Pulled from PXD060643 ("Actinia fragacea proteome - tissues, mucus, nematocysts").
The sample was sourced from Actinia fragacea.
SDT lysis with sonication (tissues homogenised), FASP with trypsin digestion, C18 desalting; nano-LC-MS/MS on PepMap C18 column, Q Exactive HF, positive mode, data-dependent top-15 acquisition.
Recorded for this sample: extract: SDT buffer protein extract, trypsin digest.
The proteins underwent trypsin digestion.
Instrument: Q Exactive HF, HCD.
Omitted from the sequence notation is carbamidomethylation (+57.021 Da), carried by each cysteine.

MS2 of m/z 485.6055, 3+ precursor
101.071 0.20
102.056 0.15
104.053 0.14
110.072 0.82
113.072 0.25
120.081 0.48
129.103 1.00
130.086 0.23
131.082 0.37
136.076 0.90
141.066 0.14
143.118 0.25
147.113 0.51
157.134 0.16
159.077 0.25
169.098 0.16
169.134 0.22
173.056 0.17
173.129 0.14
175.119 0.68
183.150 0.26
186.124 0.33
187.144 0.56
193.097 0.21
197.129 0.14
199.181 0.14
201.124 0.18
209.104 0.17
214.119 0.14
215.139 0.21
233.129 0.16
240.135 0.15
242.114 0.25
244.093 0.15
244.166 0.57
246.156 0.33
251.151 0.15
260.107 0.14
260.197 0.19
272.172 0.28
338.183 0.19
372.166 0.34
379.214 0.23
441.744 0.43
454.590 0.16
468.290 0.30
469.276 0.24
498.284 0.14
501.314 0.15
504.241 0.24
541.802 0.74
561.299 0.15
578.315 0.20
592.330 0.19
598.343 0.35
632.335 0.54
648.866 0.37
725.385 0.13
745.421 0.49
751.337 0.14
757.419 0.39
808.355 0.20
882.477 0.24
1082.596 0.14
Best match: GTTISLHLKEEAR (very strong, 99%)
Calculated mass: 1453.7889 Da
Precursor error: +4.0 ppm
Explained intensity: 37%
Bond coverage: 10 of 12
Observed mass: 1453.795 Da
Ions assigned: 102.056 = imm(E); 110.072 = imm(H); 131.082 = a2; 141.066 = b2-H2O; 159.077 = b2; 175.119 = y1; 242.114 = b3-H2O; 246.156 = y2; 338.183 = int SLH; 441.744 = y7++; 498.284 = y8++; 504.241 = y4; 541.802 = y9++; 598.343 = y10++; 632.335 = y5; 648.866 = y11++; 745.421 = y6; 882.477 = y7; 1082.596 = y9